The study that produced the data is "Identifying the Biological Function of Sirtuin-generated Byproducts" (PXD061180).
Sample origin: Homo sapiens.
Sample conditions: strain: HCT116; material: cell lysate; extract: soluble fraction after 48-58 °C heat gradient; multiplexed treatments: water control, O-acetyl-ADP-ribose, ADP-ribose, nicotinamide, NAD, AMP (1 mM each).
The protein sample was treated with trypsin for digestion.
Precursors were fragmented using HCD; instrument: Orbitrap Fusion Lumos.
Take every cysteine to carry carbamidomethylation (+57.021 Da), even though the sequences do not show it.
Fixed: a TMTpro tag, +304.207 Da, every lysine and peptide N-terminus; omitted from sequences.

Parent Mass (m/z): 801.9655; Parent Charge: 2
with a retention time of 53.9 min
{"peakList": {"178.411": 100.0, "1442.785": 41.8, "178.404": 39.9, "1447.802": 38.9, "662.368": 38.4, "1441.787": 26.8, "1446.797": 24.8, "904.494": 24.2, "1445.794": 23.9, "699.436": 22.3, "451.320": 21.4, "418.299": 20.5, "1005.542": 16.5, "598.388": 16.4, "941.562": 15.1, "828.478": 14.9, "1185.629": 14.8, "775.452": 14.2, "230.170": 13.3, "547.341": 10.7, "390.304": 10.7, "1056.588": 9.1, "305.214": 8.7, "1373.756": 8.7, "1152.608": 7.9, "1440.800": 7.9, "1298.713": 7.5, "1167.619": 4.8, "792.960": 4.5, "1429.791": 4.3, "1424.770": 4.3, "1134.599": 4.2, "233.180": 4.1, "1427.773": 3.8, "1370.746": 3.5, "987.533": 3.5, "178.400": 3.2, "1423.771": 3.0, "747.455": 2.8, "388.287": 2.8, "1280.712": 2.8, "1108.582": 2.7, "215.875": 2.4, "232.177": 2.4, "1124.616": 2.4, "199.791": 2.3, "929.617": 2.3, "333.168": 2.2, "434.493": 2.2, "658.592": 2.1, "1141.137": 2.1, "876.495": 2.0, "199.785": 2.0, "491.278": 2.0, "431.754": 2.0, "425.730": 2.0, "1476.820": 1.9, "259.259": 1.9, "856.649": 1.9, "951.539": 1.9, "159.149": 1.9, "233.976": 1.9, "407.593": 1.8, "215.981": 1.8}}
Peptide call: IEDIETFK - very high, 99%
Molecular formula: C61[13C]14H121N11[15N]4O22 | Monoisotopic mass: 1601.9162 Da | Error: +0.2 ppm | Explained intensity: 41% | Backbone bonds with an ion: 7 of 7 | Protein: Glutamine and serine-rich protein 1 (QSER1, Q2KHR3) | Location: 1364-1371 | Measured neutral mass: 1601.916 Da | Order not fixed by the main ion series: none
Identified fragments: 305.214 (tag ion); 390.304 (a1); 418.299 (b1); 451.320 (y1); 547.341 (b2); 598.388 (y2); 662.368 (b3); 699.436 (y3); 747.455 (a4); 775.452 (b4); 792.960 (prec-H2O²⁺); 828.478 (y4); 876.495 (a5); 904.494 (b5); 941.562 (y5); 987.533 (b6-H2O); 1005.542 (b6); 1056.588 (y6); 1124.616 (a7); 1134.599 (b7-H2O); 1152.608 (b7); 1167.619 (y7-H2O); 1185.629 (y7)